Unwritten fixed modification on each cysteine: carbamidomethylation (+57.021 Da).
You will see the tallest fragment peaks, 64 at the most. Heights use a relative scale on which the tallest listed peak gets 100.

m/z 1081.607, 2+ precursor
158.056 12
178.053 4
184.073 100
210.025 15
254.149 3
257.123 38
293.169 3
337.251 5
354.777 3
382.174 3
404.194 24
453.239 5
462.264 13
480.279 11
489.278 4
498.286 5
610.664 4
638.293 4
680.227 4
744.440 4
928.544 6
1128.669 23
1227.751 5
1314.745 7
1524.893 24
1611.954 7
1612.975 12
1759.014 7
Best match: (carb)-NVFFSPLSVSLALAALSVGAR
How sure: 90%
Modifications: carbamylation on the N-terminus
Explained intensity: 45%
Bonds covered: 10 of 20
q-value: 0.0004
Source protein: Thyroxine-binding globulin (LOC106580072, A0A1S3NL72)
Species: Salmo salar
Measured neutral mass: 2161.199 Da
Stretches of unproven order: P6-S8, S10-L11, A12-L13, A14-L16, S17-R21
Peak annotations:
- y5, 489.278
- y8, 744.440
- y10, 928.544
- y12, 1128.669
- y13, 1227.751
- y16, 1524.893
- y17, 1611.954
- y18, 1759.014
- b1, 158.056
- b2, 257.123
- b3, 404.194
- b5, 638.293
- internal-FFS, 382.174

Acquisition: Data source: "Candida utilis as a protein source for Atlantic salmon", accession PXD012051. Sample: Salmo salar. Sample conditions: material: blood plasma. The proteins were cleaved with trypsin. The spectra were recorded on Q Exactive.